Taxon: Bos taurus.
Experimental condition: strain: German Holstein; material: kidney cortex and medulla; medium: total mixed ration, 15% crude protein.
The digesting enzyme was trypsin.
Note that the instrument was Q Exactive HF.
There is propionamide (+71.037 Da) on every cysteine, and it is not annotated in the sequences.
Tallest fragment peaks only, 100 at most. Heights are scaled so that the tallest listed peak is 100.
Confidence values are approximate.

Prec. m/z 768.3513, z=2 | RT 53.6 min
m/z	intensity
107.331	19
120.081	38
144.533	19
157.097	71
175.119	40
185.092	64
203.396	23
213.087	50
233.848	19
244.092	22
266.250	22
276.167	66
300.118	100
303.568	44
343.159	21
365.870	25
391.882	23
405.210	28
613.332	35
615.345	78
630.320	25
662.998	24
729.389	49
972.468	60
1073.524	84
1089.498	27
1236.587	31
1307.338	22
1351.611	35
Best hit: unknown
Neutral mass: 1534.688 Da